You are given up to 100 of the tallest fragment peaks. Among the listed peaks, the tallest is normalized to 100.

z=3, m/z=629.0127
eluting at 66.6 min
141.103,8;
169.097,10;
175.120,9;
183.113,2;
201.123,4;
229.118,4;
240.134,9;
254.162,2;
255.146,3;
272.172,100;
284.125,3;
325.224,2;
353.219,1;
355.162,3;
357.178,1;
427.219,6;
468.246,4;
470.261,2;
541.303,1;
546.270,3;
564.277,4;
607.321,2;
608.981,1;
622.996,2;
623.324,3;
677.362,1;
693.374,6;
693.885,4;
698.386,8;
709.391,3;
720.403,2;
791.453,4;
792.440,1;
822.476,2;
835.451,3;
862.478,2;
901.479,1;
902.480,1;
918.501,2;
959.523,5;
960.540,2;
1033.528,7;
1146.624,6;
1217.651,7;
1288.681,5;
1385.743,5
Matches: {"IDPAALDQLLHPTIDPR": "90%"}
Modified residues: none
Chemical formula: C84H137N23O26
Precursor error: +3.1 ppm
Bonds covered: 7 of 16
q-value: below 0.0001
Taxon: Brucella abortus
Annotation:
m/z 272.17: y2
m/z 169.10: PA internal
m/z 175.12: y1
m/z 240.13: PAA internal
m/z 698.39: y6
m/z 141.10: PA-CO internal
m/z 427.22: PTID internal
m/z 693.37: b13 2+
m/z 1385.74: b13
m/z 201.12: a2
m/z 229.12: b2
m/z 468.25: b5
m/z 709.39: y12 2+
m/z 255.15: y2-NH3
m/z 835.45: y7
m/z 355.16: DPAA internal
m/z 284.13: DPA internal
m/z 254.16: y2-H2O
m/z 470.26: LDQL internal
m/z 357.18: LDQ internal
m/z 353.22: PAAL internal

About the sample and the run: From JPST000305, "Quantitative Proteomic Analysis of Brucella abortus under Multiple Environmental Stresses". The biological material was derived from Brucella abortus. Recorded for this sample: strain: 104-M; material: cells. The proteins had been digested by trypsin. The instrument in this experiment was Q Exactive.